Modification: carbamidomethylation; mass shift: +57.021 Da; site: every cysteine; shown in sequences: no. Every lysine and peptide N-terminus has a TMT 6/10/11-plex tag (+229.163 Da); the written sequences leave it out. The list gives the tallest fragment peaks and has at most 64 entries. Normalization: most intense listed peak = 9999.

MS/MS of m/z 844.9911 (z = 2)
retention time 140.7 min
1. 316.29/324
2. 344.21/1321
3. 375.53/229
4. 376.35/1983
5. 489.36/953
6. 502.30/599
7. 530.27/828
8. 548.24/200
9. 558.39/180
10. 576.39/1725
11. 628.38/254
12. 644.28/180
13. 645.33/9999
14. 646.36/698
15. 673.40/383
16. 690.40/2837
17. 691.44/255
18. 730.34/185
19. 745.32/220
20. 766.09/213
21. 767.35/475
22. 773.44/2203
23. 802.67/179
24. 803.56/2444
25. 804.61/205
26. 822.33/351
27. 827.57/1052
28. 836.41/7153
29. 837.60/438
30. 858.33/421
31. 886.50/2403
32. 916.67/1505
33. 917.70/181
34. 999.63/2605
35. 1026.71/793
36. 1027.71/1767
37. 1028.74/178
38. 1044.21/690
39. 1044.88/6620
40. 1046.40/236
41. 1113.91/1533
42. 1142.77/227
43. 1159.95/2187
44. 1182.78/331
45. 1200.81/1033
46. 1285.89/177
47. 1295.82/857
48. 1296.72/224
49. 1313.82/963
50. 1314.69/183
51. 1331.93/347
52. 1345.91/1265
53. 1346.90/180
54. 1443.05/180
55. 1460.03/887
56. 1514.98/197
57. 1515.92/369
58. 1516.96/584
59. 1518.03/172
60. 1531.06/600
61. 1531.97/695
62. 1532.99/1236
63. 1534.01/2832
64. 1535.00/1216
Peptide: NWDQLLNSLK
Confidence: very high
Alternatives: none close
Theoretical neutral mass: 1687.9663 Da; Precursor mass error: +0.8 ppm; Matched intensity: 77%; Cleavages seen: 9 of 9; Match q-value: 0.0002
Peaks accounted for: 645.33 = b3; 836.41 = precursor-18(2+); 1044.88 = y7; 690.40 = y4; 999.63 = b6; 803.56 = y5; 886.50 = b5; 773.44 = b4; 1159.95 = y8; 376.35 = y1; 1027.71 = y7-17; 576.39 = y3; 916.67 = y6; 344.21 = b1; 1345.91 = y9; 1200.81 = b8; 1313.82 = b9; 489.36 = y2; 1295.82 = b9-18; 530.27 = b2; 1026.71 = y7-18; 646.36 = b3+i; 502.30 = a2; 1182.78 = b8-18; 316.29 = a1; 691.44 = y4+i; 628.38 = b3-17; 1142.77 = y8-17; 745.32 = a4; 804.61 = y5+i; 1314.69 = b9+i; 917.70 = y6+i; 1346.90 = y9+i; 1028.74 = y7-17+i

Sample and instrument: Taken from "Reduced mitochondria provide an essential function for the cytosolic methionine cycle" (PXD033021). The biological source of the sample is Paratrimastix pyriformis. The protease here was trypsin. The measurements used Orbitrap Fusion as the mass spectrometer and CID for fragmentation. MS2 resolution: low (0.5 m/z tolerance).